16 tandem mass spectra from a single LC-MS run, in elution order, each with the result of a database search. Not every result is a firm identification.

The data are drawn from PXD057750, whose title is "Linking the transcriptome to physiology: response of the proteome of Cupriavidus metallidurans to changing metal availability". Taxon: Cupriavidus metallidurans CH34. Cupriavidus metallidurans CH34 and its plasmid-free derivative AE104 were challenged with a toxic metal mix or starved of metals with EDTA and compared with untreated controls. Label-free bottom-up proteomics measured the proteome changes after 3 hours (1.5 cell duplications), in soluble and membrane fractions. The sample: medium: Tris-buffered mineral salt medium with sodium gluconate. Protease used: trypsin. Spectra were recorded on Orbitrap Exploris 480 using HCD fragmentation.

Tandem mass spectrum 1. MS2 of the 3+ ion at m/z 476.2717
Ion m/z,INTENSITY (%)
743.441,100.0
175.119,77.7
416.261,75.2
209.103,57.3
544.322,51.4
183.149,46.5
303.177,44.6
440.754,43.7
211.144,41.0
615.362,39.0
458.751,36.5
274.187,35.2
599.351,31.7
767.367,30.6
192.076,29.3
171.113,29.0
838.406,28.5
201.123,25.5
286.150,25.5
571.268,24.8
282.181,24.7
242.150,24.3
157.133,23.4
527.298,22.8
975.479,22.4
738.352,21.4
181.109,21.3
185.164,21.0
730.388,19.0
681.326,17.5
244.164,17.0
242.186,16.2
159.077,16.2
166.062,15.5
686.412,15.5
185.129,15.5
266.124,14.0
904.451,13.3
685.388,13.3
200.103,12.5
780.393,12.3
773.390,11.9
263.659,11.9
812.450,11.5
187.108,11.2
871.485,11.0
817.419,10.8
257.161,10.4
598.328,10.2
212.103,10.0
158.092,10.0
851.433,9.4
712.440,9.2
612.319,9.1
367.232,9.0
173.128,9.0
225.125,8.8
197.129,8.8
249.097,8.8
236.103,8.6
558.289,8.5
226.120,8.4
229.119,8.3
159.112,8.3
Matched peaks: y(1) +R 175.119, y(2) +Q 303.177, y(3) +I 416.261, y(4) +Q 544.322, y(5) +A 615.362, y(6) +D 730.388, y(7) +S 817.419, y(8) +S 904.451, y(9) +A 975.479, b(2) +LK 242.186, b(8) 812.450, y(1)-NH3 158.092, y(2)-NH3 286.150, y(4)-NH3 527.298, y(5)-NH3 598.328, internal-PLA 282.181, internal-PLASSD 571.268
Suggested sequence: LKPLASSDAQIQR
ID confidence: almost certain, 99%
Could also be: none

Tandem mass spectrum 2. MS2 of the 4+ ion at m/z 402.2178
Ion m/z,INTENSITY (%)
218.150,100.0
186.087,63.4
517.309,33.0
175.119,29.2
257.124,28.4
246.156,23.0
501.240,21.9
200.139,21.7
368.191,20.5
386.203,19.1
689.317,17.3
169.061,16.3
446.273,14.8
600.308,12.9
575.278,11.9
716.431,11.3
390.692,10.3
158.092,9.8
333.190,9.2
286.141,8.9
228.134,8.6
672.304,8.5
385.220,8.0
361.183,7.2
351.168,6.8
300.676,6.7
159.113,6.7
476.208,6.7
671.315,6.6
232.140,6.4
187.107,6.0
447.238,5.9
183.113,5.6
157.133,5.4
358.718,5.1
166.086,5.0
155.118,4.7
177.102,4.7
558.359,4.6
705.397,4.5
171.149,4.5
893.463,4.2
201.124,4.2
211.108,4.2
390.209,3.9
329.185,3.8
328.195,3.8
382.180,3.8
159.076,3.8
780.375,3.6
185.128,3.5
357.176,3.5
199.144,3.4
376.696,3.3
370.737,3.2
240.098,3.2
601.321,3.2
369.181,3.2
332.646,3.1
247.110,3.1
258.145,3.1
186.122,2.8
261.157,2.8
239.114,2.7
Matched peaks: y(1) +R 175.119, y(2) +G 232.140, y(5) +DT(-18.01)A 501.240, y(6) +V 600.308, b(6) 780.375, b(6)++ 390.692, b(7) +L 893.463, b(7)++ 447.238, y(1)-NH3 158.092, b(5)-NH3++ 332.646, b(6)-NH3++ 382.180
Suggested sequence: KHYHDVLIVDT(-18.01)AGR
ID confidence: less likely, 30%
Could also be: KHYHDVLIVD(-18.01)TAGR, less likely, 10%
The doubt is over which residue is modified.

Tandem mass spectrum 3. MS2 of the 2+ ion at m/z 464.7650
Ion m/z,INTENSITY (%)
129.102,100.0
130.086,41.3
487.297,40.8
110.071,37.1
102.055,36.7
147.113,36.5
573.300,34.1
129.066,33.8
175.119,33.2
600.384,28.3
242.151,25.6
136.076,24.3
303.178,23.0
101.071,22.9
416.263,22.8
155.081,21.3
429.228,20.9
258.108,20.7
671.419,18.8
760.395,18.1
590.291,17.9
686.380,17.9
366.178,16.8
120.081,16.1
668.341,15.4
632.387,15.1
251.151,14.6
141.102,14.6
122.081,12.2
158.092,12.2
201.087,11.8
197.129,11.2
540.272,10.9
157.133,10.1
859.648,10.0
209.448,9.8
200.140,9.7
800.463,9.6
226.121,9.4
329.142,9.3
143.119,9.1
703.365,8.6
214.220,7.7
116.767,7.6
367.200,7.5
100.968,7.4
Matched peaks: y(1) +R 175.119, y(3) +AG 303.178, y(4) +L 416.263, y(5) +A 487.297, y(6) +L 600.384, y(7) +A 671.419, y(8) +E 800.463, b(2) +GA 129.066, b(3) +E 258.108, b(4) +A 329.142, y(1)-NH3 158.092, a(2) 101.071, internal-LAG 242.151, Imm-E 102.055
Suggested sequence: GAEALALAGR
ID confidence: almost certain, 99%
Could also be: none

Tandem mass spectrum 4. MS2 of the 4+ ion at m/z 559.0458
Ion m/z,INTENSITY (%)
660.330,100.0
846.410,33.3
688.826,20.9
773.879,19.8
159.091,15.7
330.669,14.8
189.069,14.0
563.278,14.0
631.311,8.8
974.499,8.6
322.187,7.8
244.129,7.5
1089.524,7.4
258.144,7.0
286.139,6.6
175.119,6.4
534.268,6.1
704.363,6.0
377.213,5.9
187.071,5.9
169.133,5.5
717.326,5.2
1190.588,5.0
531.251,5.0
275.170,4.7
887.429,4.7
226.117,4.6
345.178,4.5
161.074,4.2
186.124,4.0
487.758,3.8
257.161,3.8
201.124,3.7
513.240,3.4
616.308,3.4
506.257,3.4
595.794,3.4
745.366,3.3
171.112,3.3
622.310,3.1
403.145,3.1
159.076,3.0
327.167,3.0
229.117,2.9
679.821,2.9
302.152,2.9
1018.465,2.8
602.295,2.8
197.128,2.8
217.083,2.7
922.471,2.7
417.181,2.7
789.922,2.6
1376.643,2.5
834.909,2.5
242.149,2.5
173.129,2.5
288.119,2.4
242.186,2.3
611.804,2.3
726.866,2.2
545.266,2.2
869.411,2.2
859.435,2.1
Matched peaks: y(2) +QK 275.170, y(8) 922.471, y(10)++ +K(+57.02)D 611.804, y(12)++ +VM 726.866, b(3) +GAI 242.149, y(2)-H2O 257.161, y(2)-NH3 258.144
Suggested sequence: GAIKPVSQVMK(+57.02)DAGEKFDQK
ID confidence: less likely, 25%
Could also be: GAIKPVSQVMKDAGEK(+57.02)FDQK, less likely, 10%
The doubt is over which residue is modified.

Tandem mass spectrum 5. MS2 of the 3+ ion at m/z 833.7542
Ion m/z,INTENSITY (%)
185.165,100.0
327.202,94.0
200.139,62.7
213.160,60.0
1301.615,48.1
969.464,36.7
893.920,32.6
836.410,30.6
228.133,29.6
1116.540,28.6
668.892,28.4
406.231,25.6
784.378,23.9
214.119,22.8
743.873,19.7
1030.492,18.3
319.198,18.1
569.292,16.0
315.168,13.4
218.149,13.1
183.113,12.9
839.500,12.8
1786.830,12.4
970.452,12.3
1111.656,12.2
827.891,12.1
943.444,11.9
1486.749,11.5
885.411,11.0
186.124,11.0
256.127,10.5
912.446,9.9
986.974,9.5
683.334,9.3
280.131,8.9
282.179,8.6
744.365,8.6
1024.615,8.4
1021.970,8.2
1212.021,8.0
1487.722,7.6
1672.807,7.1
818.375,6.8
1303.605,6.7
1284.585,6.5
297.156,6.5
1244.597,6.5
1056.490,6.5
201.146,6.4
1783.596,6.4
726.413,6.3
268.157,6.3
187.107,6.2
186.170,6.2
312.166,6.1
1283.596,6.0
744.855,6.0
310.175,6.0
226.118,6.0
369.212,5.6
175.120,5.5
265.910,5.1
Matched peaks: y(2) +AK 218.149, y(3) +T 319.198, y(4) +S 406.231, y(5) +Y 569.292, y(6) +N 683.334, y(7) +T 784.378, y(8) +Q 912.446, y(9) +G 969.464, y(10) +F 1116.540, y(11) +Q 1244.597, y(12) +G 1301.615, y(13) +K(+58.01) 1487.722, y(13)++ 744.365, y(15) +GQ 1672.807, y(16) +N 1786.830, y(16)++ 893.920, y(17)++ +V 943.444, y(18)++ +S 986.974, y(19)++ +S 1030.492, b(2) +IV 213.160, b(3) +N 327.202, y(2)-H2O 200.139, y(12)-H2O 1283.596, y(12)-NH3 1284.585, y(15)-H2O++ 827.891, y(16)-NH3++ 885.411, y(19)-NH3++ 1021.970, b(3)-NH3 310.175, a(2) 185.165, internal-VN-CO 186.124, internal-SV 187.107, internal-VN 214.119, internal-NI 228.133, internal-QK(+58.01) 315.168, a(2) isotope 186.170
Suggested sequence: IVNISSVNGQK(+58.01)GQFGQTNYSTAK
ID confidence: more likely than not, 75%
Could also be: none

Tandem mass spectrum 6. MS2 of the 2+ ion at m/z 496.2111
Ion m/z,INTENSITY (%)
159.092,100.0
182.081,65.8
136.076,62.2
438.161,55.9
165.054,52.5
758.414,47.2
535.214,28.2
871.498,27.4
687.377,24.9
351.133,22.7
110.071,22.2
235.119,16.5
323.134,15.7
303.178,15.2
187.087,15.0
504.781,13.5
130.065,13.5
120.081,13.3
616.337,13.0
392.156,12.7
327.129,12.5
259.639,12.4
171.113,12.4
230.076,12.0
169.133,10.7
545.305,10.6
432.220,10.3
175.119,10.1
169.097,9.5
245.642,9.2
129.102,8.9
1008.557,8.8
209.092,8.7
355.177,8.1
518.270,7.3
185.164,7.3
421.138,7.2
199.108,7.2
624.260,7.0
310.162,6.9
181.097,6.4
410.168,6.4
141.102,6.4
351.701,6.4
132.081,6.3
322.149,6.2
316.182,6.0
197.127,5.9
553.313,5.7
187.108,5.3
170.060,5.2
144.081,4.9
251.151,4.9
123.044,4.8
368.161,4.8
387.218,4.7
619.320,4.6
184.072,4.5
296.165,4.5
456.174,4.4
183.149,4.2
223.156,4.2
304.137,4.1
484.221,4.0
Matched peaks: y(1) +Y 182.081, y(2) +W 368.161, b(4) 456.174, b(6) +PA 624.260, b(2)-H2O 209.092, b(3)-H2O 323.134, b(4)-H2O 438.161, b(5)-H2O 535.214, a(2) 199.108, internal-PND 327.129, internal-PAW 355.177, Imm-Y 136.076, Imm-W 159.092
Suggested sequence: EPNDPAWY
ID confidence: about even, 60%
Could also be: none

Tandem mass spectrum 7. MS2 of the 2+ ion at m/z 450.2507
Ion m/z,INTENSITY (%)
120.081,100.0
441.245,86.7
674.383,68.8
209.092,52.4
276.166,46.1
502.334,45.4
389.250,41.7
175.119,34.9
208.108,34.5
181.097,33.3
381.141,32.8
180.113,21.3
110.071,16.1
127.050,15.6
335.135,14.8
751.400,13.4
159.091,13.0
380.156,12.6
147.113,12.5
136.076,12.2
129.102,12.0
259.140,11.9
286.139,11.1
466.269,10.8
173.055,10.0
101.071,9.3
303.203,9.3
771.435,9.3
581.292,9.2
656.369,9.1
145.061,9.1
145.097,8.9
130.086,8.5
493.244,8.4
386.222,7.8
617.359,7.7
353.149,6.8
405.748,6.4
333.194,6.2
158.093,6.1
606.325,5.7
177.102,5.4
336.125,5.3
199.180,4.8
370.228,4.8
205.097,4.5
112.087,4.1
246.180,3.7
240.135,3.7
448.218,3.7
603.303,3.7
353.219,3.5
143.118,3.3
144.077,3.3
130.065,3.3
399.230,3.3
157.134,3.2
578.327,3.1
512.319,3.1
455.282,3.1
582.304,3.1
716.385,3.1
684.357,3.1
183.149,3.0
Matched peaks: y(1) +R 175.119, y(2) +T 276.166, y(3) +I 389.250, y(4) +L 502.334, y(5) +D 617.359, y(6) +G 674.383, y(7) +P 771.435, y(7)++ 386.222, y(1)-NH3 158.093, y(2)-NH3 259.140, y(6)-H2O 656.369, b(2)-H2O 208.108, b(2)-NH3 209.092, b(4)-H2O 380.156, b(4)-NH3 381.141, b(5)-H2O 493.244, b(6)-H2O 606.325, a(1) 101.071, parent-H2O++ 441.245, internal-GD-CO 145.061, internal-GD 173.055, internal-GDL 286.139, Imm-R-NH3 112.087
Suggested sequence: QPGDLITR
ID confidence: almost certain, 99%
Could also be: none

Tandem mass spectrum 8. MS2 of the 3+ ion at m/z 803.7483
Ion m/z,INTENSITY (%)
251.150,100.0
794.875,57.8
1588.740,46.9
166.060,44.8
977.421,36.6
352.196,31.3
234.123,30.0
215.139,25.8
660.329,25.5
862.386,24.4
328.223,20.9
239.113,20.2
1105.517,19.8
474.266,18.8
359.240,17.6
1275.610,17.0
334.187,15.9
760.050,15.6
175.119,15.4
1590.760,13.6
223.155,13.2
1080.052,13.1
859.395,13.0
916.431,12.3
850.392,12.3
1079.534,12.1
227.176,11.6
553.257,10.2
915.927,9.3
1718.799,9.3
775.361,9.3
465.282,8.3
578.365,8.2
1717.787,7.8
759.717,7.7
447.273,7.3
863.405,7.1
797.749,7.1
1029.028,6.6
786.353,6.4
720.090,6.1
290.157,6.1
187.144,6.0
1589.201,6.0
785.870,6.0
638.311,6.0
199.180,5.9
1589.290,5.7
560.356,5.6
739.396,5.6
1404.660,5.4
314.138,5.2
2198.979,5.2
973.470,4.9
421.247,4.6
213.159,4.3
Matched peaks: y(1) +R 175.119, y(3) +IA 359.240, y(4) +D 474.266, y(6) +AD 660.329, y(7) +D 775.361, y(8) +S 862.386, y(9) +D 977.421, y(10) +K 1105.517, y(10)++ 553.257, y(12) +GL 1275.610, y(12)++ 638.311, y(13) +E 1404.660, y(15) +PS 1588.740, y(15)++ 794.875, y(16) +E 1717.787, y(16)++ 859.395, y(17)++ +I 915.927, y(19)++ +LI 1029.028, y(20)++ +T 1079.534, b(2) +IH 251.150, b(3) +T 352.196, b(4) +L 465.282, b(5) +I 578.365, y(15)-H2O++ 785.870, y(15)-NH3++ 786.353, y(16)-H2O++ 850.392, b(3)-H2O 334.187, b(4)-H2O 447.273, b(5)-H2O 560.356, a(2) 223.155, parent-NH3+++ 797.749, internal-TL-CO 187.144, internal-LI-CO 199.180, internal-TL 215.139, internal-LI 227.176, internal-HT 239.113, internal-TLI 328.223, y(17)++ isotope 916.431, y(16) isotope 1718.799
Suggested sequence: IHTLIIEPSEGLKDSDADDIAR with an M+1 precursor
ID confidence: almost certain, 99%
Could also be: none

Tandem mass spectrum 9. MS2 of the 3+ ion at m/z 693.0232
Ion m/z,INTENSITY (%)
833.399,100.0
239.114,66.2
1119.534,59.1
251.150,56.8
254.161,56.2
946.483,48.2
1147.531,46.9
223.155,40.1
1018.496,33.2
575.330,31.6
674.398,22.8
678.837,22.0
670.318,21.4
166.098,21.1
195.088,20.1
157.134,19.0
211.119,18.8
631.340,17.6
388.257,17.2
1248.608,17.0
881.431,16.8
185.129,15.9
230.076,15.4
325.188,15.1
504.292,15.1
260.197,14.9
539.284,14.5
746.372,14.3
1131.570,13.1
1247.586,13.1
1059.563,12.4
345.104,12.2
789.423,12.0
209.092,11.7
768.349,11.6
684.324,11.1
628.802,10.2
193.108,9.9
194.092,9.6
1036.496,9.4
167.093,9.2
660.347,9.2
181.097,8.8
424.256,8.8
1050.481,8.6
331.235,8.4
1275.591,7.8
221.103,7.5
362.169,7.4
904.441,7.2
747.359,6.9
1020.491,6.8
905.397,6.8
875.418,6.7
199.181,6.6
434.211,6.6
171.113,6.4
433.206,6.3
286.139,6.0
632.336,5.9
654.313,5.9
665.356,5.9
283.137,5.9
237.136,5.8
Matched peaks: y(2) +LK 260.197, y(3) +A 331.235, y(4) +G 388.257, y(6) +NE 631.340, y(7) +D 746.372, y(8) +S 833.399, y(9) +I 946.483, y(10) +L 1059.563, b(2) +HL 251.150, b(5) +PGV 504.292, b(6) +A 575.330, b(7) +V 674.398, b(8) +D 789.423, b(9) +N(+0.98) 904.441, b(10) +N 1018.496, b(11) +L 1131.570, a(2) 223.155, internal-AVD 286.139, internal-PGVA 325.188, internal-DN(+0.98)N 345.104, internal-PGVAV 424.256, internal-PGVAVD 539.284
Suggested sequence: HLPGVAVDN(+0.98)NLISDNEGALK
ID confidence: more likely than not, 80%
Could also be: HLPGVAVDNN(+0.98)LISDNEGALK, less likely, 20%
The doubt is over which residue is modified.

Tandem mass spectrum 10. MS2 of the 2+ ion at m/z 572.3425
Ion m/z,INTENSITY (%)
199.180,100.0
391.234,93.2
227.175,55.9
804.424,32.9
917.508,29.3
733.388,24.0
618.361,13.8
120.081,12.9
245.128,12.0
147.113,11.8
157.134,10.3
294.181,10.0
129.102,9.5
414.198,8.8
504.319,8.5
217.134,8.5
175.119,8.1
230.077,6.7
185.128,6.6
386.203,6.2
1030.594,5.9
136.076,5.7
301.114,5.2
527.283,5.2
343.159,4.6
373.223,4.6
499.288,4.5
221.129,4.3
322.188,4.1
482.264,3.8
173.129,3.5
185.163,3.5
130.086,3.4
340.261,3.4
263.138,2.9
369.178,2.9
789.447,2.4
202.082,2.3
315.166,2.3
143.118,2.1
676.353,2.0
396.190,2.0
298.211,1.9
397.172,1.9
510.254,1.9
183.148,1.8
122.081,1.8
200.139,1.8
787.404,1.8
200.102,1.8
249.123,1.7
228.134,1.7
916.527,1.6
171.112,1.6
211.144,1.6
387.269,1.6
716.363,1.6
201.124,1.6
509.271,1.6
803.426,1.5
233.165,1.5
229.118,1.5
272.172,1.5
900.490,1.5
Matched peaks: y(1) +K 147.113, y(2) +F 294.181, y(3) +P 391.234, y(4) +I 504.319, y(5) +N 618.361, y(6) +N(+0.98) 733.388, y(7) +A 804.424, y(8) +L 917.508, y(9) +L 1030.594, b(2) +IL 227.175, b(3) +L 340.261, y(1)-H2O 129.102, y(1)-NH3 130.086, y(3)-H2O 373.223, y(6)-NH3 716.363, y(7)-NH3 787.404, y(8)-NH3 900.490, a(2) 199.180, internal-LA-CO 157.134, internal-IP-CO 183.148, internal-LA 185.128, internal-NI-CO 200.139, internal-N(+0.98)N-CO 202.082, internal-IP 211.144, internal-PF-CO 217.134, internal-NI 228.134, internal-N(+0.98)N 230.077, internal-PF 245.128, internal-LLA 298.211, internal-AN(+0.98)N 301.114, internal-N(+0.98)NI 343.159, internal-LAN(+0.98)N 414.198, Imm-F 120.081
Suggested sequence: ILLAN(+0.98)NIPFK
ID confidence: highly likely, 95%
Could also be: none

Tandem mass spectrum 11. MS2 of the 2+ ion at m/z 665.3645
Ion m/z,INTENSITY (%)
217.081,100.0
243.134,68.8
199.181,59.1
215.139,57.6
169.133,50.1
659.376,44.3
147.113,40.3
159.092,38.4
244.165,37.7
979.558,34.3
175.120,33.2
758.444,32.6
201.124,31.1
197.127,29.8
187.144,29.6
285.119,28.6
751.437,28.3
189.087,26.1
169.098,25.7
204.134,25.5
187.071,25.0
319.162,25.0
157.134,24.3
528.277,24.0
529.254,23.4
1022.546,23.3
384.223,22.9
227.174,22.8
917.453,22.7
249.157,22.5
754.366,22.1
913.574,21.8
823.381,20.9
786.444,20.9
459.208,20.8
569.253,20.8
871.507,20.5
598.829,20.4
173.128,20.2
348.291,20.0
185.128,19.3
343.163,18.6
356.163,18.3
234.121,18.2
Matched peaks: y(1) +K 147.113, y(2) +G 204.134, y(3) +N(+0.98) 319.162, y(6) +LQV 659.376, y(7) +V 758.444, b(2) +SE 217.081, b(4) +IE 459.208, y(5)-NH3 529.254, a(2) 189.087, internal-QVN(+0.98) 343.163
Suggested sequence: SEIELVLQVN(+0.98)GK
ID confidence: almost certain, 98%
Could also be: none

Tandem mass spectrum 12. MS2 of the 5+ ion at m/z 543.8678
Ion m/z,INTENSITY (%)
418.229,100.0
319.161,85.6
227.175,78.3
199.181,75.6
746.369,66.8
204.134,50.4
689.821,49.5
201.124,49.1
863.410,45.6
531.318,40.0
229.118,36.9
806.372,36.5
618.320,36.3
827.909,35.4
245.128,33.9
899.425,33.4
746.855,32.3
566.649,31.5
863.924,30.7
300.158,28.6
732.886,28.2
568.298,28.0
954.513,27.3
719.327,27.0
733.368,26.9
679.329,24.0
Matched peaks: y(1) +K(+57.02) 204.134, y(2) +D 319.161, y(3) +V 418.229, y(4) +L 531.318, y(6) +DC(+57.02) 806.372, b(12)++ 689.821, b(13)++ +L 746.369, b(14)++ +Y 827.909, b(15)++ +A 863.410, internal-DI-CO 201.124, internal-DI 229.118, internal-VEA 300.158
Suggested sequence: GKDIFVEAHHEDLYAAIDC(+57.02)LVDK(+57.02)
ID confidence: less likely, 35%
Could also be: GKDIFVEAHHEDLYAAIDC(+57.02)LVD(+57.02)K, less likely, 5%
The doubt is over which residue is modified.

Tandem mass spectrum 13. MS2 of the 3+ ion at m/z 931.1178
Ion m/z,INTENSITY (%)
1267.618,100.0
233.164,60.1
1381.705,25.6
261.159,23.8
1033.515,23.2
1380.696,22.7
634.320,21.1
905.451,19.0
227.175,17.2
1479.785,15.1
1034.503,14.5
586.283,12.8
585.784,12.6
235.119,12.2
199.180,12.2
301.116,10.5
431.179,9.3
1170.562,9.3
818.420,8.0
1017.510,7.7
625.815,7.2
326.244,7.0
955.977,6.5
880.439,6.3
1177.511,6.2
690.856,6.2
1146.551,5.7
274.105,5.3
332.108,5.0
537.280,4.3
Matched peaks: y(6) 818.420, y(7) +S 905.451, y(8) +Q 1033.515, y(9) +H 1170.562, y(9)++ 585.784, y(10) +P 1267.618, y(10)++ 634.320, y(11) +L 1380.696, y(11)++ 690.856, y(12) +V 1479.785, b(2) +FL 261.159, a(2) 233.164, internal-PH 235.119, internal-TGN(+0.98) 274.105, internal-N(+0.98)GQ 301.116, internal-TDD 332.108, internal-TDDV 431.179, y(9)++ isotope 586.283, y(11) isotope 1381.705
Suggested sequence: FLTGN(+0.98)GQYTDDVVLPHQSYGYFLR
ID confidence: highly likely, 85%
Could also be: none

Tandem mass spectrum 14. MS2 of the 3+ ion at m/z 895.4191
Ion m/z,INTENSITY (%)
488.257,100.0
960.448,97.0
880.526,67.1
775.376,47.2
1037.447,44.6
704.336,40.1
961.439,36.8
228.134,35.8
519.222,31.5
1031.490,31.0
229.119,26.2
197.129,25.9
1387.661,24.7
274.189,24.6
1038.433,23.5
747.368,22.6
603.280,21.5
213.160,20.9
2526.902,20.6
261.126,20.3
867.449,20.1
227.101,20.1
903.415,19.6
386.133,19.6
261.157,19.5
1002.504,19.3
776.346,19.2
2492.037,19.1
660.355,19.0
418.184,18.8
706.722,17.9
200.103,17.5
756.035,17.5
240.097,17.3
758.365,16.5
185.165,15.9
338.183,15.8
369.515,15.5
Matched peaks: y(4) 488.257, y(5) +N(+0.98) 603.280, y(6) +T 704.336, y(7) +A 775.376, y(9) +GA 903.415, y(10) +G 960.448, y(11) +A 1031.490, y(14) +VEQ 1387.661, b(2) +LM(+15.99) 261.126, b(9) 1037.447, b(2)-CH4SO 197.129, internal-LV-CO 185.165, internal-QA 200.103, internal-LV 213.160, internal-VE 229.119
Suggested sequence: LM(+15.99)YEANPMAFLVEQAGGAATN(+0.98)GQQR
ID confidence: highly likely, 85%
Could also be: none

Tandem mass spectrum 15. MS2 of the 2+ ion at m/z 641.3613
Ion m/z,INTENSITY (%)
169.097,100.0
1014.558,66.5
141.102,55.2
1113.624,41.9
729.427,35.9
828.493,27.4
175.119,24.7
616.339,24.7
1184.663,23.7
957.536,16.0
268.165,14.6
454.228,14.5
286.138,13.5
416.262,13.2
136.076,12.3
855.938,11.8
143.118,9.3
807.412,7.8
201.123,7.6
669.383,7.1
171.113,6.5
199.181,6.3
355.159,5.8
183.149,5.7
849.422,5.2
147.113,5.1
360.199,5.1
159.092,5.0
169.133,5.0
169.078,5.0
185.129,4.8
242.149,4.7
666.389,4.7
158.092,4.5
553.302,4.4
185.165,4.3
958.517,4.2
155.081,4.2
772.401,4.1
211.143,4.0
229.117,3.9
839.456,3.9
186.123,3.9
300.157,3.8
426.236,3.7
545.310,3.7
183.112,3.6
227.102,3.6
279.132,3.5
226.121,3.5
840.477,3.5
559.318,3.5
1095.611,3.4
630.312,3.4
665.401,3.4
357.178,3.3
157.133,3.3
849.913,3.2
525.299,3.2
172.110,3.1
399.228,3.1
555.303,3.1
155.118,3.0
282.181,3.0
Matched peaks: y(1) +R 175.119, y(4) +AGI 416.262, y(5) +E 545.310, y(6) +A 616.339, y(7) +L 729.427, y(8) +V 828.493, y(9) +E 957.536, y(10) +G 1014.558, y(11) +V 1113.624, y(12) +A 1184.663, b(2) +PA 169.097, b(3) +V 268.165, b(5) +GE 454.228, b(6) +V 553.302, b(7) +L 666.389, y(1)-NH3 158.092, y(6)-NH3++ 300.157, y(11)-H2O 1095.611, a(2) 141.102, a(5) 426.236, a(6) 525.299, internal-AV-CO 143.118, internal-LA-CO 157.133, internal-AV 171.113, internal-LA 185.129, internal-EV-CO 201.123, internal-EV 229.117, internal-AGI 242.149, internal-VGE 286.138, internal-AVGE 357.178
Suggested sequence: PAVGEVLAEAGIR
ID confidence: almost certain, 99%
Could also be: none

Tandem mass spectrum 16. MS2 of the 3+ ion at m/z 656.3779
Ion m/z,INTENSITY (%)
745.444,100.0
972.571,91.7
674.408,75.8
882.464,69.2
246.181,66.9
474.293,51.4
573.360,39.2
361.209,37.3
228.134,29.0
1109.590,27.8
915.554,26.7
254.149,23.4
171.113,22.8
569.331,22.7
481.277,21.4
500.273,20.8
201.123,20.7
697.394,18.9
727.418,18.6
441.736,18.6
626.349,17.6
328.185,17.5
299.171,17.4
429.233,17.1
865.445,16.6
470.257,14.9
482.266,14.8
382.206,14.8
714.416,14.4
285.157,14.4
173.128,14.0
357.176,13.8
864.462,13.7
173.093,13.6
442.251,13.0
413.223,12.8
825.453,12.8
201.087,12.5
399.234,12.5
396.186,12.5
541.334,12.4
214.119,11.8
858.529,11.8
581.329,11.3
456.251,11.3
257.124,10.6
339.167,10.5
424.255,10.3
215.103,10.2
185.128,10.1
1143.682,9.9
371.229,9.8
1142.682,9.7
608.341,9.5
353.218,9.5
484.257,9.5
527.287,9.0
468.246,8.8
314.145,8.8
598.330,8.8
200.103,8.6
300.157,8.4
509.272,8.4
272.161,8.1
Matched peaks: y(2) +VK 246.181, y(3) +D 361.209, y(4) +L 474.293, y(5) +V 573.360, y(6) +T 674.408, y(7) +A 745.444, y(8) +L 858.529, y(9) +G 915.554, y(10) +G 972.571, y(12) +GL 1142.682, b(2) +VN(+0.98) 215.103, b(5) +ALG 456.251, b(6) +I 569.331, b(7) +G 626.349, b(8) +A 697.394, b(9) +Q 825.453, b(10) +G 882.464, b(13) +LGG 1109.590, b(7)-H2O 608.341, b(10)-H2O 864.462, b(10)-NH3 865.445, a(6) 541.334, internal-LG 171.113, internal-AT 173.093, internal-TV-CO 173.128, internal-AL 185.128, internal-AQ 200.103, internal-TV 201.123, internal-GIG 228.134, internal-ATV-H2O 254.149, internal-GAQ 257.124, internal-ATV 272.161, internal-GLGG 285.157, internal-QGL 299.171, internal-N(+0.98)AL 300.157, internal-GAQG 314.145, internal-VLD 328.185, internal-N(+0.98)ALG 357.176, internal-TVLD 429.233, y(12) isotope 1143.682
Suggested sequence: VN(+0.98)ALGIGAQGLGGLATVLDVK
ID confidence: highly likely, 85%
Could also be: none